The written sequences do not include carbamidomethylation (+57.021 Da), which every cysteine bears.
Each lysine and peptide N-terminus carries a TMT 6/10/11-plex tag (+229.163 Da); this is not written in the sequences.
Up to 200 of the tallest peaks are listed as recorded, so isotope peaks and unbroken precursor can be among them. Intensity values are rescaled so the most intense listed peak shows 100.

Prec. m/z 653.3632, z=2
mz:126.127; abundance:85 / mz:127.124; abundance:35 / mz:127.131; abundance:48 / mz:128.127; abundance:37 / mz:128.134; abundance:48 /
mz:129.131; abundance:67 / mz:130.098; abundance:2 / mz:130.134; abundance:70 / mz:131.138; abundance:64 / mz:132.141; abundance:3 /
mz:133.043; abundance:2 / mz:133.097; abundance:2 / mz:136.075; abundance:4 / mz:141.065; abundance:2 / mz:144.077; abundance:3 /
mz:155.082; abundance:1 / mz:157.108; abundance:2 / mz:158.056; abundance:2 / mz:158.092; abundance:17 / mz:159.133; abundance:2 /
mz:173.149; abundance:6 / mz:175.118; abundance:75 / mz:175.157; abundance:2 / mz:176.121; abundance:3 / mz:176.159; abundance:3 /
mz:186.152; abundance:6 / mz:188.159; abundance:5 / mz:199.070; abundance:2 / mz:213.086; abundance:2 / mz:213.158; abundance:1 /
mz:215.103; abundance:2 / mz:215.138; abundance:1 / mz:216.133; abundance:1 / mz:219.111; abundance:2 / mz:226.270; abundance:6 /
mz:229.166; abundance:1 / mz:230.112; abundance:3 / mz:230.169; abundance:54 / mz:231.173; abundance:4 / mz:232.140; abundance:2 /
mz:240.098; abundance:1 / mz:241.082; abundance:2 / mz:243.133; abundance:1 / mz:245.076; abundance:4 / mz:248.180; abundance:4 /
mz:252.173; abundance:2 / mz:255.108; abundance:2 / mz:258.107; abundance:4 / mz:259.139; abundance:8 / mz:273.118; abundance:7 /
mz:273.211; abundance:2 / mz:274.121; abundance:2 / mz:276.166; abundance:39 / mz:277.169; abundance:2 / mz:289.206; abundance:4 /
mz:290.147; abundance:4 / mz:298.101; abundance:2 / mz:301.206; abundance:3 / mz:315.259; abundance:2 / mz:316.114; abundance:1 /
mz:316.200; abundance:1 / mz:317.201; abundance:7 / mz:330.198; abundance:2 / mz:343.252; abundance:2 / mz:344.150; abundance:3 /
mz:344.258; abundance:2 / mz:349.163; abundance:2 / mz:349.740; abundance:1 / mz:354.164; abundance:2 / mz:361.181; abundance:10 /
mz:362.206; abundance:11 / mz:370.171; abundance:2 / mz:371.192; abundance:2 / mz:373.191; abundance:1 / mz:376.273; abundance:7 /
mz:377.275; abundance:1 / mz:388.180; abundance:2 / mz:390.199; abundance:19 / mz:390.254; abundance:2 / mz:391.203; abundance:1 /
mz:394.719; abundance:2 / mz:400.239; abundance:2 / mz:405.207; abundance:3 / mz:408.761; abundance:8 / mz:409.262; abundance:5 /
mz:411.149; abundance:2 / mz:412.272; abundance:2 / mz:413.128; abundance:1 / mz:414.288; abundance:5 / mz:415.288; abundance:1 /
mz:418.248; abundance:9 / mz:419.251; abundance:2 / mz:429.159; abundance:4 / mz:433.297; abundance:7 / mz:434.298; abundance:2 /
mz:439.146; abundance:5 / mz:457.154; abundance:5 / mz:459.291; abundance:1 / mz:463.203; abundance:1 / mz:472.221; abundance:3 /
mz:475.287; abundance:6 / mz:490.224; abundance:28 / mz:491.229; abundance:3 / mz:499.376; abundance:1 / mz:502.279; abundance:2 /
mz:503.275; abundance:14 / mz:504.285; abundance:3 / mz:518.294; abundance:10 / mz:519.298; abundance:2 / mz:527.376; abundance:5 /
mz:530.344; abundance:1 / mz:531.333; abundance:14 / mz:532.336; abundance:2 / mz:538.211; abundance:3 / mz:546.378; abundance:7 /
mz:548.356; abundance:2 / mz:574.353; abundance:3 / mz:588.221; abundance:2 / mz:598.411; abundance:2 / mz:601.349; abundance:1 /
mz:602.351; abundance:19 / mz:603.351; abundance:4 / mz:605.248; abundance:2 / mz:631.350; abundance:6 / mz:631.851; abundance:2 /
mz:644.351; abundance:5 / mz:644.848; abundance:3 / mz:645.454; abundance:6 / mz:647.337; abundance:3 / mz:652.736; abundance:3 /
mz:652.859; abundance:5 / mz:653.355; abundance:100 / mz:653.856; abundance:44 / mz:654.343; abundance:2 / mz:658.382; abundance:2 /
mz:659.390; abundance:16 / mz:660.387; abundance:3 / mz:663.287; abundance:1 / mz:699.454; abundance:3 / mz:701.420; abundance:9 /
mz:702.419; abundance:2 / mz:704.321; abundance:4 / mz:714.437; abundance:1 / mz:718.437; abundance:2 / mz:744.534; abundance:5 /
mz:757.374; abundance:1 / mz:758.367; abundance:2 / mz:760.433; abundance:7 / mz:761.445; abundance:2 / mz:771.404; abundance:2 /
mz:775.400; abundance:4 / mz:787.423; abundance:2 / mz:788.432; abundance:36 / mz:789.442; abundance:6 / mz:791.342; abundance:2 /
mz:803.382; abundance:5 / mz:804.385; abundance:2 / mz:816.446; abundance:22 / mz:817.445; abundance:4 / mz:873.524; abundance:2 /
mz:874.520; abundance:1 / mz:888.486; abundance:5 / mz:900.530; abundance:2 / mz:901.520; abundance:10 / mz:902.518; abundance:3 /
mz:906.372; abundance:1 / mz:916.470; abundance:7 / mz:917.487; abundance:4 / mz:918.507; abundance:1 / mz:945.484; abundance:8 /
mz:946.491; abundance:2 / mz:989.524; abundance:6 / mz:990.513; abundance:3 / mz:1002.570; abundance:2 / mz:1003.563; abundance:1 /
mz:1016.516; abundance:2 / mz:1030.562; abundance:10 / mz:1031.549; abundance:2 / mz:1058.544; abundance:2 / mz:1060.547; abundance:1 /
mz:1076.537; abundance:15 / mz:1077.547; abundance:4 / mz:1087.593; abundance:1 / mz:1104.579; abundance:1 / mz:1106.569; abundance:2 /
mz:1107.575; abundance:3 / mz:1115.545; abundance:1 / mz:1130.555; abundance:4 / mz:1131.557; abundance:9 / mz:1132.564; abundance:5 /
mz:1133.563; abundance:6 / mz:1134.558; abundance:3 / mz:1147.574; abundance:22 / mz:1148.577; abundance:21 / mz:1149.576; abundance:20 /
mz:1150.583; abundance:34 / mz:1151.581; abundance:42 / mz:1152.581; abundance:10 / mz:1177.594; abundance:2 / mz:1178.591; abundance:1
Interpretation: STLQEIETR
Probability: 0.99
Molecular formula: C52[13C]4H97N14[15N]O20
Intensity explained: 50%
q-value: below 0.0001
Protein's organism: Homo sapiens
Measured neutral mass: 1304.712 Da
Residues the ladder does not order: none
Peak annotations:
y1 175.118
y2 276.166
y3 405.207
y4 518.294
y5 647.337
y6 775.400
y8 989.524
b1 317.201
b2 418.248
b3 531.333
b4 659.390
b5 788.432
b6 901.520
b7 1030.562
y1-18 157.108
y1-17 158.092
y2-17 259.139
y3-17 388.180
y6-18 757.374
y6-17 758.367
b2-18 400.239
b5-17 771.404
a1 289.206
a2 390.254
a5 760.433
a6 873.524
a7 1002.570
p-18^2 644.351
LQE internal 371.192
intact tag 230.169
reporter 126.127
reporter 127.124
reporter 127.131
reporter 128.127
reporter 128.134
reporter 129.131
reporter 130.134
reporter 131.138
reporter 13C 132.141
y1 13C 176.121
intact tag 13C 231.173
y2 13C 277.169
b2 13C 419.251
y4 13C 519.298
b3 13C 532.336
p-18^2 13C 644.848
b4 13C 660.387
b5 13C 789.442
a6 13C 874.520
b6 13C 902.518

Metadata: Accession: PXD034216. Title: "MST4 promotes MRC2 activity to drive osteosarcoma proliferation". Sample: Homo sapiens. Experimental condition: strain: SaOS-2; material: osteosarcoma cells; tmt mix: MST4 overexpression and empty vector control, three replicates each. Enzyme: trypsin. How were the spectra acquired? On Orbitrap Fusion, using HCD.